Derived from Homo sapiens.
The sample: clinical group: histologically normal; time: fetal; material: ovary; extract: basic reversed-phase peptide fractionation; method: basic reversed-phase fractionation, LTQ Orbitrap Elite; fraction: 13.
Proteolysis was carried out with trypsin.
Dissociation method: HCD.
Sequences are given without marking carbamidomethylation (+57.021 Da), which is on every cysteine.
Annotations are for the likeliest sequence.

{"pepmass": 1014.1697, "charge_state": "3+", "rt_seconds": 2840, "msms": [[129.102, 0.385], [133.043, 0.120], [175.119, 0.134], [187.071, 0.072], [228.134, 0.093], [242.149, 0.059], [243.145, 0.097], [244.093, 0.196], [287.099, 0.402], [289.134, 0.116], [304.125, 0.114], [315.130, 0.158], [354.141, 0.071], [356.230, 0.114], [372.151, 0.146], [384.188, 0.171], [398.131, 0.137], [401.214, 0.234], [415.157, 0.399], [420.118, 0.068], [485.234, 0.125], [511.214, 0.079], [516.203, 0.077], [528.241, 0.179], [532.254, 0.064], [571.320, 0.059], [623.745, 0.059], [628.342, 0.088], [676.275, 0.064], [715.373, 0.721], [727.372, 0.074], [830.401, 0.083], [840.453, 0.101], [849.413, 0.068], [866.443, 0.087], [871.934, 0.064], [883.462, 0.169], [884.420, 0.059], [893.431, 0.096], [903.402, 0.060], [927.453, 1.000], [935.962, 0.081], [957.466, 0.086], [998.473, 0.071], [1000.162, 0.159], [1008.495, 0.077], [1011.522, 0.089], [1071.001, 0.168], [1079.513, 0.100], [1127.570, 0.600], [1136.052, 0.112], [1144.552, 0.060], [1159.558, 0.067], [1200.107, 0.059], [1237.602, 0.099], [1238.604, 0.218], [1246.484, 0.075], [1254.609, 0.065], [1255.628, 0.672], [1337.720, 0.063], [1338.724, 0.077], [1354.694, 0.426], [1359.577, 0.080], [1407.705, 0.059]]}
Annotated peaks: 175.119 [y1 +R] | 401.214 [y3 +PE] | 571.320 [y5 +GL] | 628.342 [y6 +G] | 715.373 [y7 +S] | 830.401 [y8 +D] | 927.453 [y9 +P] | 1127.570 [y11 +IS] | 1255.628 [y12 +Q] | 1354.694 [y13 +V] | 1079.513 [y20²⁺] | 1136.052 [y21²⁺ +I] | 1200.107 [y22²⁺ +K] | 287.099 [b3 +[+43.0058]-GGE] | 415.157 [b4 +Q] | 528.241 [b5 +I] | 883.462 [b8 +NKI] | 1011.522 [b9 +Q] | 1254.609 [b11 +QD] | 893.431 [b16²⁺] | 957.466 [b17²⁺ +Q] | 384.188 [y3-NH3] | 1238.604 [y12-NH3] | 1071.001 [y20-NH3²⁺] | 398.131 [b4-NH3] | 511.214 [b5-NH3] | 866.443 [b8-NH3] | 884.420 [b16-H2O²⁺] | 1008.495 [prec-NH3³⁺] | 187.071 [int GE] | 228.134 [int IN] | 242.149 [int QI] | 243.145 [int NK] | 244.093 [int QD] | 289.134 [int CK] | 315.130 [int GEQ] | 356.230 [int INK] | 372.151 [int QQD] | 420.118 [int DSGC] | 485.234 [int EQIN] | 133.043 [Imm-C(cam)]
Best hit: [+43.0058]-GGEQINKIQQDSGCKVQISPDSGGLPER (very likely, 90%)
PTMs: carbamylation on the N-terminus
Monoisotopic mass: 3039.4680 Da
Mass error: +6.3 ppm
Share of listed intensity explained: 80%
Protein match: Far upstream element-binding protein 2 (KHSRP, Q92945)
Protein's organism: Homo sapiens
Stretches of unproven order: G1-E3, Q10-D11, S12-K15, I18-S19, G24-L25, P26-E27